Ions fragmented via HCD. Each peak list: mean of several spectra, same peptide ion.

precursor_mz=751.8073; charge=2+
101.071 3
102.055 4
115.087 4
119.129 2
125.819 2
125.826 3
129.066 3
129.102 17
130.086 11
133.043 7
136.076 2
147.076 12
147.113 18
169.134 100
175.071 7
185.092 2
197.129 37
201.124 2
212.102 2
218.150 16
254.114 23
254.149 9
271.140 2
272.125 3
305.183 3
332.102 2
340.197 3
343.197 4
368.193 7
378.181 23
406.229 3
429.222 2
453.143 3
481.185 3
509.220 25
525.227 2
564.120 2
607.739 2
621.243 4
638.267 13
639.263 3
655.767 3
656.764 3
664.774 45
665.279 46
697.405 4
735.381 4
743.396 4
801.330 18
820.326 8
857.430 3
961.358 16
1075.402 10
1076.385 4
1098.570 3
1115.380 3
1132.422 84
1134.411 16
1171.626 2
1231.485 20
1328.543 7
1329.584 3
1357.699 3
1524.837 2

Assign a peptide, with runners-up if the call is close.
SSPVGNC(cam)YEMC(cam)AK
Reliability: very strong, 99%
Next best: nothing close

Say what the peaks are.
147.113 -> y1 | 218.150 -> y2 | 378.181 -> y3 | 509.220 -> y4 | 638.267 -> y5 | 801.330 -> y6 | 961.358 -> y7 | 481.185 -> y7^2 | 1075.402 -> y8 | 1132.422 -> y9 | 1231.485 -> y10 | 1328.543 -> y11 | 664.774 -> y11^2 | 175.071 -> b2 | 272.125 -> b3 | 129.102 -> y1-18 | 130.086 -> y1-17 | 201.124 -> y2-17 | 621.243 -> y5-17 | 607.739 -> y10-17^2 | 655.767 -> y11-18^2 | 254.114 -> b3-18 | 525.227 -> b6-17 | 147.076 -> a2 | 169.134 -> int. PV-28 | 185.092 -> int. SP | 197.129 -> int. PV | 254.149 -> int. PVG | 271.140 -> int. VGN | 332.102 -> int. GNC(cam) | 368.193 -> int. PVGN | 453.143 -> int. C(cam)YE | 102.055 -> Imm-E | 133.043 -> Imm-C(cam) | 136.076 -> Imm-Y | 639.263 -> y5 iso1 | 665.279 -> y11^2 iso1

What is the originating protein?
NAD-dependent dihydropyrimidine dehydrogenase subunit PreA (preA, P25889), residues 23 to 35.

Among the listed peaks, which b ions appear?
b2 and b3.

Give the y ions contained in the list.
y1, y2, y3, y4, y5, y6, y7, y8, y9, y10 and y11.